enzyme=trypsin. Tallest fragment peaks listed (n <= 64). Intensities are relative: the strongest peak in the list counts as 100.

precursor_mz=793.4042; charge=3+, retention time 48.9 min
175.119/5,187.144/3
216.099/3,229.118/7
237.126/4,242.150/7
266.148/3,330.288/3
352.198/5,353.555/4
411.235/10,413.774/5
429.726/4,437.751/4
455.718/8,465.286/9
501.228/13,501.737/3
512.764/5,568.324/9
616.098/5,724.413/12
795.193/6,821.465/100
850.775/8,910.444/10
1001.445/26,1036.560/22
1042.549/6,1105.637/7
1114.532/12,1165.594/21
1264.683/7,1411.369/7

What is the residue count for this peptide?
It has 20 residues.

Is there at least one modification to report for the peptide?
Yes: carbamidomethylation on C8.

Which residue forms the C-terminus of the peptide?
R = arginine.

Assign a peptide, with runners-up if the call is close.
1. TIHIFDNC(+57.02)IVESQPGVVFFR 0.99

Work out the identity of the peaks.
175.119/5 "y1",187.144/3 "a2"
216.099/3 "internal-SQ",229.118/7 "internal-VE"
237.126/4 "n/a",242.150/7 "n/a"
266.148/3 "n/a",330.288/3 "n/a"
352.198/5 "b3",353.555/4 "n/a"
411.235/10 "y7^2",413.774/5 "n/a"
429.726/4 "n/a",437.751/4 "n/a"
455.718/8 "n/a",465.286/9 "b4"
501.228/13 "b8^2",501.737/3 "n/a"
512.764/5 "n/a",568.324/9 "y4"
616.098/5 "n/a",724.413/12 "y6"
795.193/6 "n/a",821.465/100 "y7"
850.775/8 "n/a",910.444/10 "n/a"
1001.445/26 "b8",1036.560/22 "y9"
1042.549/6 "n/a",1105.637/7 "n/a"
1114.532/12 "b9",1165.594/21 "y10"
1264.683/7 "y11",1411.369/7 "n/a"